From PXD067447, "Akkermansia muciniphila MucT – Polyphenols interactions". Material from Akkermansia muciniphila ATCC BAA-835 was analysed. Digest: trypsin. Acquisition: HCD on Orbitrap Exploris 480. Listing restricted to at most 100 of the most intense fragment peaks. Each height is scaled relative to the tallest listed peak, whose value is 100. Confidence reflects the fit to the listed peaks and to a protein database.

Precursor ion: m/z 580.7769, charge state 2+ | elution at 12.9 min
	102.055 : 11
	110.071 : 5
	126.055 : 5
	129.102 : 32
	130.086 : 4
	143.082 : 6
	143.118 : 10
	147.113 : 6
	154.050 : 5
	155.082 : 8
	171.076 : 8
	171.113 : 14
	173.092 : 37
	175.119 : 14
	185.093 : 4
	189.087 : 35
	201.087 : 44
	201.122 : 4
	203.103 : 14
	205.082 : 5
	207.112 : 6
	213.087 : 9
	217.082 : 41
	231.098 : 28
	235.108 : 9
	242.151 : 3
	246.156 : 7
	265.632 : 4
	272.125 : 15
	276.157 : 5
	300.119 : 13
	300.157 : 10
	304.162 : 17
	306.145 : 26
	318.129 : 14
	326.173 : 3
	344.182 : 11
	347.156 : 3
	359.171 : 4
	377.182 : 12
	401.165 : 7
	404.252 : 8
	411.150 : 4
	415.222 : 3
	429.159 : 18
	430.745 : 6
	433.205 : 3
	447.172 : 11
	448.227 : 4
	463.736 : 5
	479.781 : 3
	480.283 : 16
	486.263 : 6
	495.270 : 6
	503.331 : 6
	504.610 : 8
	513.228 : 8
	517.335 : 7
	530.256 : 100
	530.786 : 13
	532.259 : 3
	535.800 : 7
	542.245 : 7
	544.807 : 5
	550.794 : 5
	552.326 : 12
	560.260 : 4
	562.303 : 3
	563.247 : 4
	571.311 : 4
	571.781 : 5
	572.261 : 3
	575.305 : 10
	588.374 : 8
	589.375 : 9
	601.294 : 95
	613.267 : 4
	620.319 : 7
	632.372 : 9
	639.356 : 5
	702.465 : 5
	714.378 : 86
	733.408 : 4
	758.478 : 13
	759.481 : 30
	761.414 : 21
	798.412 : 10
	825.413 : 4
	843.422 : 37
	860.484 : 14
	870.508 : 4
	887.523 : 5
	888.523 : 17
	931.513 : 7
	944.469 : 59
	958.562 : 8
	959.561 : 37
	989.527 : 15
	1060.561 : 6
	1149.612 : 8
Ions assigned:
102.055,E immonium
175.119,y1
189.087,a2
203.103,int ET-CO
213.087,int ET-H2O
217.082,b2
231.098,int ET
300.119,b3-H2O
304.162,y2
318.129,b3
326.173,int TEL-H2O
344.182,int TEL
415.222,int TELA
429.159,b4-H2O
433.205,y3
447.172,b4
463.736,y8-H2O^2
513.228,y4-NH3
530.256,y4
532.259,a5
542.245,b5-H2O
560.260,b5
572.261,prec-NH3^2
601.294,y5
714.378,y6
825.413,y7-H2O
843.422,y7
944.469,y8
Call: SETELAPEER (99%)
Molecular formula: C47H77N13O21; Theoretical neutral mass: 1159.5357 Da; Error: +3.1 ppm; Intensity explained: 48%; Cleavages seen: 8 of 9; Protein's organism: Akkermansia muciniphila; Neutral mass: 1159.539 Da; Residues whose order the peaks leave open: S1-E2